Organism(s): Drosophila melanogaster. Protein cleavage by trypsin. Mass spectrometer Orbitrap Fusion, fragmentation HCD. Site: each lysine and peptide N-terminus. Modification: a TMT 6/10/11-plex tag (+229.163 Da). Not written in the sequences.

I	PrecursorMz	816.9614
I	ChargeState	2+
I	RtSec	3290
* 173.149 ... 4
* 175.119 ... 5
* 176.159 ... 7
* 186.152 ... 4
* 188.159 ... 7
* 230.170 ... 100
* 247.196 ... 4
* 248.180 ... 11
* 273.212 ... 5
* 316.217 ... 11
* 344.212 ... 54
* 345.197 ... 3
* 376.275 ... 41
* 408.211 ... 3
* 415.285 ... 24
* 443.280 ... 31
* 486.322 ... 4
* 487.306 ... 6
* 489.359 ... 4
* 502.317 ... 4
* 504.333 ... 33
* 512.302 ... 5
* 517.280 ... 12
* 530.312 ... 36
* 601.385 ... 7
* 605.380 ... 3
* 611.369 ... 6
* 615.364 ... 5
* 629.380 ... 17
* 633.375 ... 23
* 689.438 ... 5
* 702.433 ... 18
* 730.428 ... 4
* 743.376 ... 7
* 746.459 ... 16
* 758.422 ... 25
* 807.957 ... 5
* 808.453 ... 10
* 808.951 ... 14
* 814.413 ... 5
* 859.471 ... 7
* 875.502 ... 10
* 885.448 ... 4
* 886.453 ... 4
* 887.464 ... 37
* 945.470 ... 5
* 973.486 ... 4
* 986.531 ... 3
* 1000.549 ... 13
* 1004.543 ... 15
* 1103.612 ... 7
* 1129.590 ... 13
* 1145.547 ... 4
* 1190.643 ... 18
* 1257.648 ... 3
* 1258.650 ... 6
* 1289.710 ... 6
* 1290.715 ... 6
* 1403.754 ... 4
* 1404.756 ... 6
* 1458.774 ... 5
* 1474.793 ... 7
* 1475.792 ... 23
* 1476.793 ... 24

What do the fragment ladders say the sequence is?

Precursor: m/z 816.9614; charge: 2+; neutral mass: 1631.908 Da.

y series, C-terminal residue first, counted from water plus a proton (19.018):
y1 376.275: +357.257 = K(+229.16)
y2 504.333: +128.058 = Q
y3 633.375: +129.042 = E
y4 746.459: +113.084 = L/I
y5 875.502: +129.043 = E
y6 1004.543: +129.041 = E
y7 1103.612: +99.069 = V
y8 1190.643: +87.031 = S
y9 1289.710: +99.067 = V
The gap from the last y ion to the whole peptide (MH+) is 343.21, which corresponds to N with the terminal +229.16

b ions in order from the N-terminus, measured from a proton (1.007):
b1 344.212: +343.205 = N with the terminal +229.16
b2 443.280: +99.068 = V
b3 530.312: +87.032 = S
b4 629.380: +99.068 = V
b5 758.422: +129.042 = E
b6 887.464: +129.042 = E
b7 1000.549: +113.085 = L/I
b8 1129.590: +129.041 = E
b9 1257.648: +128.058 = Q
Subtract the last b ion from the whole peptide (MH+, less water): 357.26 = K(+229.16)

The matched sequence, NVSVEEIEQK, has a theoretical mass of 1631.914 Da. Caveat: nothing in these steps tells L from I.

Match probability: 99%
Marked peaks:
230.170: intact tag
316.217: a_1
344.212: b_1
376.275: y_1
415.285: a_2
443.280: b_2
486.322: y_2-H2O
487.306: y_2-NH3
502.317: a_3
504.333: y_2
512.302: b_3-H2O
530.312: b_3
601.385: a_4
611.369: b_4-H2O
615.364: y_3-H2O
629.380: b_4
633.375: y_3
730.428: a_5
746.459: y_4
758.422: b_5
807.957: precursor-H2O(2+)
808.453: precursor-NH3(2+)
808.951: precursor-NH3(2+) iso1
859.471: a_6
875.502: y_5
887.464: b_6
986.531: y_6-H2O
1000.549: b_7
1004.543: y_6
1103.612: y_7
1129.590: b_8
1190.643: y_8
1257.648: b_9
1289.710: y_9
1290.715: y_9 iso1